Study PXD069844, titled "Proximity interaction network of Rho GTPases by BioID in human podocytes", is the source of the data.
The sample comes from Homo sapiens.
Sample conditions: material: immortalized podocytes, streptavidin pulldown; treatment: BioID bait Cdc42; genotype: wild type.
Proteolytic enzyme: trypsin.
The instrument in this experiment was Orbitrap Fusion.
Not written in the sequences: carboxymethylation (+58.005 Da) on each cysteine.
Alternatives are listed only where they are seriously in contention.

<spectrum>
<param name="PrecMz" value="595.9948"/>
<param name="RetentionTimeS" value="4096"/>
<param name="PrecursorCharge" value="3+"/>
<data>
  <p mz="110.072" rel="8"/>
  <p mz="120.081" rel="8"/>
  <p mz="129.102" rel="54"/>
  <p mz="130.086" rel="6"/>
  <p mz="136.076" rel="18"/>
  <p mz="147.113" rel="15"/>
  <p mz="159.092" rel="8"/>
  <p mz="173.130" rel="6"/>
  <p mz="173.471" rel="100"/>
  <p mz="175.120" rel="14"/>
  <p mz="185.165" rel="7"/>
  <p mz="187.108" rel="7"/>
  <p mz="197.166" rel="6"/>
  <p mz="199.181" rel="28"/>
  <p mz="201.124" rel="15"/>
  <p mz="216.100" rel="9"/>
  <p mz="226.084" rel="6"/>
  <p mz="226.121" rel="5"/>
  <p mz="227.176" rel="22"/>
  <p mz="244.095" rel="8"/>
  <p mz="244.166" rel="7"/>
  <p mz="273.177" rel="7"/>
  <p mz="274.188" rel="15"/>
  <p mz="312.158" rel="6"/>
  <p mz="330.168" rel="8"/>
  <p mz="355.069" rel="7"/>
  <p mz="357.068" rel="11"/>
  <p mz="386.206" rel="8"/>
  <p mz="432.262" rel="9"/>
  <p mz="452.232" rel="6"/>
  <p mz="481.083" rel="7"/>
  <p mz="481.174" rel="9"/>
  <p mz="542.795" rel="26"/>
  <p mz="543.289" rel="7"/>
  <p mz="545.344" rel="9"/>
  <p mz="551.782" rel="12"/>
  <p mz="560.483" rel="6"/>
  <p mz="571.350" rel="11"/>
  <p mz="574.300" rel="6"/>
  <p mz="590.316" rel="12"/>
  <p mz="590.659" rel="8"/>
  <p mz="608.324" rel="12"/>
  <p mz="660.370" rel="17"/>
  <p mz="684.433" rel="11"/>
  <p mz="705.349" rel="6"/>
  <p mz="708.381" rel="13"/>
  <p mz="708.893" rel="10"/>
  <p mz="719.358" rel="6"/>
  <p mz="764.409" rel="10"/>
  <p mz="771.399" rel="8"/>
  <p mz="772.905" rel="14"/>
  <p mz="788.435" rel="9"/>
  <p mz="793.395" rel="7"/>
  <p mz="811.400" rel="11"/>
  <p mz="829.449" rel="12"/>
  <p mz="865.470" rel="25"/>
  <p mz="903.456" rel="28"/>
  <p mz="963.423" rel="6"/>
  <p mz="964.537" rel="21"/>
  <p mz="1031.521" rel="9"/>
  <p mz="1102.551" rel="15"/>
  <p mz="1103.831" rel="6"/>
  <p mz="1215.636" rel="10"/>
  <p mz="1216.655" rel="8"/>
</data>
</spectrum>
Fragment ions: y1 +R at 175.120 | y3 +KE at 432.262 | y4 +L at 545.344 | y4^2 at 273.177 | y5 +D at 660.370 | y6 +Q at 788.435 | y7 +D at 903.456 | y7^2 at 452.232 | y8 +Q at 1031.521 | y9 +A at 1102.551 | y9^2 at 551.782 | y10 +L at 1215.636 | y10^2 at 608.324 | y12^2 +SI at 708.381 | y13^2 +E at 772.905 | y14^2 +L at 829.449 | b5 at 571.350 | b6 +L at 684.433 | y6-NH3 at 771.399 | y6-NH3^2 at 386.206 | precursor-NH3^3 at 590.316 | int LES-H2O at 312.158 | int LES at 330.168
Peptide: KLESILAQDQDLKER - very strong, 99%
Chemical formula: C76H132N22O27
Bond coverage: 12 of 14
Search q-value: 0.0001
Precursor neutral mass: 1784.963 Da
Residues whose order the peaks leave open: S4-I5, K13-E14